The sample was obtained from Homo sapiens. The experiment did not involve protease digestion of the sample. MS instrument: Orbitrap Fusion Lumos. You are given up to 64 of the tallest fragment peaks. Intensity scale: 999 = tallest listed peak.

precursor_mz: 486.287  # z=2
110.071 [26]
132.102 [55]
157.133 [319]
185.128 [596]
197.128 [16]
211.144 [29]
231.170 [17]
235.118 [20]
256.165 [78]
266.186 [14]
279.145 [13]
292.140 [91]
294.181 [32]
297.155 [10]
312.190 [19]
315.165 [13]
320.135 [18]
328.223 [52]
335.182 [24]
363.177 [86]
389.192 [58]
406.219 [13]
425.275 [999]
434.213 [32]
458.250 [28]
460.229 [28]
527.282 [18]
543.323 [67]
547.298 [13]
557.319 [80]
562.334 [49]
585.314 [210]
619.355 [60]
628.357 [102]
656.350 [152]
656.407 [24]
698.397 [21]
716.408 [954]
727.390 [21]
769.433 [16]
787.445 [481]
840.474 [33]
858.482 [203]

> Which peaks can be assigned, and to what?
imm. H (110.071), y1 (132.102), a2 (157.133), b2 (185.128), internal-PV (197.128), y2 (231.170), internal-HP (235.118), b3 (256.165), internal-PGH (292.140), internal-PPV (294.181), internal-AAPG (297.155), y3 (328.223), internal-APGH (363.177), internal-PGHP (389.192), y4 (425.275), b6 (547.298), y5 (562.334), internal-PGHPPV (585.314), y6 (619.355), y7 (716.408), y8 (787.445), b9 (840.474), y9 (858.482)

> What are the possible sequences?
LAAPGHPPVL
Assignment confidence: confident

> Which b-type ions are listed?
b2, b3, b6 and b9.

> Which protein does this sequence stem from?
mRNA decay activator protein ZFP36 (ZFP36, P26651), residues 172 to 181.